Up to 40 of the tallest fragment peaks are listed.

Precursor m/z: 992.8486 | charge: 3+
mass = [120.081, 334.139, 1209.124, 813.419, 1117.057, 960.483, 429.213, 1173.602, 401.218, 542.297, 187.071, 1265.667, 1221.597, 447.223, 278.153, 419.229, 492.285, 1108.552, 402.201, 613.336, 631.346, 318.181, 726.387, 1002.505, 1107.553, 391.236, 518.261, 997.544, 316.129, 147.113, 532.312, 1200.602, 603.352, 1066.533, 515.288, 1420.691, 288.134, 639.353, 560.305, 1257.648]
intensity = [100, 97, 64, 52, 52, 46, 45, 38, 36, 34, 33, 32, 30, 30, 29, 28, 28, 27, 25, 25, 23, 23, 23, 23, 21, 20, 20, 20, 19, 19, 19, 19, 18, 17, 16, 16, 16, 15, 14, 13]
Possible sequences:
1. EGFLLALTQGREIQAQNFFSSFTLMK (confidence 0.99)
Molecular formula: C136H210N34O39S; Intensity explained: 88%; Cleavages seen: 19 of 25; Species: Homo sapiens; Order taken from the database: E1-G2, G10-Q14, A15-Q16
Peaks accounted for: [(120.08, "immonium F"), (147.11, "y(1)"), (187.07, "b(2)"), (278.15, "y(2)"), (316.13, "b(3)-H2O"), (318.18, "internal-GFL"), (334.14, "b(3)"), (391.24, "y(3)"), (419.23, "a(4)"), (429.21, "b(4)-H2O"), (447.22, "b(4)"), (492.29, "y(4)"), (532.31, "a(5)"), (542.30, "b(5)-H2O"), (560.31, "b(5)"), (603.35, "a(6)"), (613.34, "b(6)-H2O"), (631.35, "b(6)"), (639.35, "y(5)"), (726.39, "y(6)"), (813.42, "y(7)"), (960.48, "y(8)"), (1002.51, "y(17)^2+"), (1066.53, "y(18)^2+"), (1107.55, "y(9)"), (1108.55, "y(19)-NH3^2+"), (1117.06, "y(19)^2+"), (1173.60, "y(20)^2+"), (1200.60, "y(21)-NH3^2+"), (1209.12, "y(21)^2+"), (1221.60, "y(10)"), (1265.67, "y(22)^2+"), (1420.69, "y(12)")]

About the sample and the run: Sample from Homo sapiens. Cleavage enzyme: trypsin. Fragmented by HCD.